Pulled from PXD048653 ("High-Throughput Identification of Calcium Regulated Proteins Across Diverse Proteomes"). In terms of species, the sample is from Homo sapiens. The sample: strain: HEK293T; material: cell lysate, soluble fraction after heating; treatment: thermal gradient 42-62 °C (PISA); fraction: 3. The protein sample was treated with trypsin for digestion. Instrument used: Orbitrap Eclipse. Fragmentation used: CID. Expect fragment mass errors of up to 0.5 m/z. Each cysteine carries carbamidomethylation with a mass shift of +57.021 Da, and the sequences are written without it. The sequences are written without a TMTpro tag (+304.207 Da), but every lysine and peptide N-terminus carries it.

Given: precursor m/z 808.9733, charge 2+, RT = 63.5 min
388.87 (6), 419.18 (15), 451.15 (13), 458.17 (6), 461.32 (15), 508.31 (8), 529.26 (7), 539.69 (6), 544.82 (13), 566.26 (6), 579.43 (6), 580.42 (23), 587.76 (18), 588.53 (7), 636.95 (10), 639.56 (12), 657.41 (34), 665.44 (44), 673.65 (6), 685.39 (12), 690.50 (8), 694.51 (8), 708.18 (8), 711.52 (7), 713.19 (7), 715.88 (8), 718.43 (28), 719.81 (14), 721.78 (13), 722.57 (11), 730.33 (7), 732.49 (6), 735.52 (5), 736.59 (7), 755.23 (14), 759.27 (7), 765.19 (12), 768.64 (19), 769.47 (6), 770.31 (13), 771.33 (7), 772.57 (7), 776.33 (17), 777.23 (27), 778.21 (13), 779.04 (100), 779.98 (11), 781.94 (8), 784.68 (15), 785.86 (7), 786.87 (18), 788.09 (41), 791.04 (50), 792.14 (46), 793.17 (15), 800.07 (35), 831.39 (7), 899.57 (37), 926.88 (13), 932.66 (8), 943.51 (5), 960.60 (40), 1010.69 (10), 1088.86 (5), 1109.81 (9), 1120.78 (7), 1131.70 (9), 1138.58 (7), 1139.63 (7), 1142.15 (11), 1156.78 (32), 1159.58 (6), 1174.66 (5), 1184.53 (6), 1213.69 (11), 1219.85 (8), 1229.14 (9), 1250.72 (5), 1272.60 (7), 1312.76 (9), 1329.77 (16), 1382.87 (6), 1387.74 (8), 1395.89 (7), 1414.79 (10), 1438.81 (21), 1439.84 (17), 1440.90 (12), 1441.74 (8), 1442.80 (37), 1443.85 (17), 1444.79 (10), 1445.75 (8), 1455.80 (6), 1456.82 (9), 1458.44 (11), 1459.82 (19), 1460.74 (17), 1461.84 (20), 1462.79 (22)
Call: RQELEQALGIR
Reliability: 0.99
PTMs: only the fixed ones
Theoretical neutral mass: 1615.9330 Da
Precursor mass error: -0.6 ppm
Intensity explained: 27%
Bond coverage: 7 of 10
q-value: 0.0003
Protein: SWI/SNF-related matrix-associated actin-dependent regulator of chromatin subfamily D member 1 (SMARCD1, Q96GM5)
Taxon: Homo sapiens
Precursor neutral mass: 1615.932 Da
Peak assignments:
  461.32 b1+
  657.41 y6+
  665.44 b9++
  690.50 a3+
  718.43 b3+
  800.07 p-H2O++
  831.39 b4+
  899.57 y8+
  943.51 b5-NH3+
  960.60 b5+
  1131.70 a7+
  1138.58 y10-H2O+
  1156.78 y10+
  1159.58 b7+
  1312.76 b9-NH3+
  1329.77 b9+
  1442.80 b10+
  1443.85 b10+ isotope